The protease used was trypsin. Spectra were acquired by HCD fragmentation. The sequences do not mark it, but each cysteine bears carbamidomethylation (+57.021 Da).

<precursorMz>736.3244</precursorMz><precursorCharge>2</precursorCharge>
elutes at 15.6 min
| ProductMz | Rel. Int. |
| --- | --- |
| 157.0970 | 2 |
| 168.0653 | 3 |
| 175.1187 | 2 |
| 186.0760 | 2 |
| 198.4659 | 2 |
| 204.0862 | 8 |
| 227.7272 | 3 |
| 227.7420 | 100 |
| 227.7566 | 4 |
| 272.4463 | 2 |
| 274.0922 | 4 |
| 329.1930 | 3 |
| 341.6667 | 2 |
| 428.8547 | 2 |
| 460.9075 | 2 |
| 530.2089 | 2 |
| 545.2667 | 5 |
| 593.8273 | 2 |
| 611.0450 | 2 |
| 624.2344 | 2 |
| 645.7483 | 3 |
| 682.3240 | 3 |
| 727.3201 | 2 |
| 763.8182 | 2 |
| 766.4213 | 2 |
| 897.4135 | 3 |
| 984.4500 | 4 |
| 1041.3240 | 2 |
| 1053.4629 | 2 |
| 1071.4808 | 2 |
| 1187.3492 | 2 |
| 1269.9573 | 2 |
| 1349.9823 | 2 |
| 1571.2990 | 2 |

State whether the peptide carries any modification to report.
No modification to report.

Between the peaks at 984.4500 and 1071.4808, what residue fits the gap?
Between the peaks lies a gap of 87.0308, matching serine (S), for which the residue mass is 87.0320.

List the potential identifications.
GVEDSSNTHSEGPR [0.99]

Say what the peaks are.
157.0970: b2
175.1187: y1
329.1930: y3
545.2667: y5
682.3240: y6
727.3201: precursor-H2O++
897.4135: y8
984.4500: y9
1053.4629: y10-H2O
1071.4808: y10

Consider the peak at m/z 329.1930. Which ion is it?
The signal at m/z 329.1930 corresponds to y3, namely the last 3 residues (GPR), charge 1+.

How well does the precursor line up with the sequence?
Compared with the calculated m/z (736.3240), the error amounts to +0.5 ppm.